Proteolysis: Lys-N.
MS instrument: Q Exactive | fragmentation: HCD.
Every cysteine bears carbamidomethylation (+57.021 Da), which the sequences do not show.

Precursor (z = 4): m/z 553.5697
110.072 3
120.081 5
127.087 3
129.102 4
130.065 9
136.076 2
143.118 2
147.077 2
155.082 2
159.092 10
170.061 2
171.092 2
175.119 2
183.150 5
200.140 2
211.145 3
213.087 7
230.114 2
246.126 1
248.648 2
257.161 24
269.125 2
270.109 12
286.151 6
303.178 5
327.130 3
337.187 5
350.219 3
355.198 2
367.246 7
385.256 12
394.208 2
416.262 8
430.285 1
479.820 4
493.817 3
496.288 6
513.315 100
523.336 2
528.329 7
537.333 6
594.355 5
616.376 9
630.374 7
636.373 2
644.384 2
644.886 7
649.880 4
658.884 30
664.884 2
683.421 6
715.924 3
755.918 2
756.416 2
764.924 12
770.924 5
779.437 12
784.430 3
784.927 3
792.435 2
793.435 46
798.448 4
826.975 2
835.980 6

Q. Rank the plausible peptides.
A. KRSRLVFVSWGPDGIPIRQ 99%

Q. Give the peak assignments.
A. 147.08 y1, 303.18 y2, 416.26 y3, 513.32 y4, 257.16 y4 2+, 683.42 y6, 798.45 y7, 493.82 b8 2+, 537.33 b9 2+, 630.37 b10 2+, 658.88 b11 2+, 764.92 b13 2+, 793.44 b14 2+, 286.15 y2-NH3, 496.29 y4-NH3, 248.65 y4-NH3 2+, 649.88 b11-H2O 2+, 755.92 b13-H2O 2+, 756.42 b13-NH3 2+, 784.43 b14-H2O 2+, 784.93 b14-NH3 2+, 127.09 int GP-CO, 155.08 int GP, 183.15 int IP-CO, 211.15 int IP, 213.09 int PD, 270.11 int GPD, 327.13 int GPDG, 367.25 int PIR, 120.08 immonium F, 159.09 immonium W

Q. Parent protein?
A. ADF-H domain-containing protein (A0A1I8J914), residues 87 to 105 (other genes whose proteins hold it: 1).

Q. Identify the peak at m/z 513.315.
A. The ion at m/z 513.315 is y4, corresponding to the last 4 residues (PIRQ), charge 1+.

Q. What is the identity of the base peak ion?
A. m/z: 513.315 | Ion: y4 | Description: the last 4 residues (PIRQ), charge 1+